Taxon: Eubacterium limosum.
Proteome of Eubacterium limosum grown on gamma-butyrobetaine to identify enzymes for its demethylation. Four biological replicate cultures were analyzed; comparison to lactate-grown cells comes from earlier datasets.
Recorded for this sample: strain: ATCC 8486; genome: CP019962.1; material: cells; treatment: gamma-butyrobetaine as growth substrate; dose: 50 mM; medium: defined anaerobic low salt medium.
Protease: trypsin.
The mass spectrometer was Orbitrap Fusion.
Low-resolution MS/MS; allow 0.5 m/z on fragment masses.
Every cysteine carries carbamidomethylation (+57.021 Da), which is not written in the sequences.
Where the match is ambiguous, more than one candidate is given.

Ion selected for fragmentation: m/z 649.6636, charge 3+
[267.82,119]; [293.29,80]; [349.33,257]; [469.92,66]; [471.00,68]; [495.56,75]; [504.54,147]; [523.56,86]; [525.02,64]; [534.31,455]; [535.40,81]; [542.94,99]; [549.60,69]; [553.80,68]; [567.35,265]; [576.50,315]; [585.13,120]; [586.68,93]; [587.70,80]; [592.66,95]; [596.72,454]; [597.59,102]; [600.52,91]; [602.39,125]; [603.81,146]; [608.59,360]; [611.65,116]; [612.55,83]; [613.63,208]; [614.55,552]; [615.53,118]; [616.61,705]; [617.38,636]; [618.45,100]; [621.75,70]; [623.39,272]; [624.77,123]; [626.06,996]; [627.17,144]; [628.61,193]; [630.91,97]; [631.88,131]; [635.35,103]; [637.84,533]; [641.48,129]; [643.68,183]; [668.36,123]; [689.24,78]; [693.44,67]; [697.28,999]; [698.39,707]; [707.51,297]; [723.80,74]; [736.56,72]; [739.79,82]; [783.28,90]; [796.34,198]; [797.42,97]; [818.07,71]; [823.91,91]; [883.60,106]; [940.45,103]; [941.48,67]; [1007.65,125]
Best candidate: LVAHVNNDGSGSVYPVYR (0.90)
Chemical formula: C86H131N25O27
Monoisotopic mass: 1945.9646 Da
Error: +2.2 ppm
Cleavages seen: 7 of 17
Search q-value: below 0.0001
Precursor neutral mass: 1945.969 Da
Explained peaks: {"267.82": "y_4^2+", "349.33": "y_5^2+", "471.00": "y_8^2+", "504.54": "b_10^2+", "534.31": "y_4", "535.40": "y_4 iso1", "542.94": "y_10^2+", "567.35": "b_12-H2O^2+", "576.50": "b_12^2+", "600.52": "y_11^2+", "626.06": "b_13^2+", "643.68": "prec-H2O^3+", "697.28": "y_5", "707.51": "b_14^2+", "796.34": "y_6", "797.42": "y_6 iso1", "883.60": "y_7", "940.45": "y_8", "941.48": "y_8 iso1", "1007.65": "b_10"}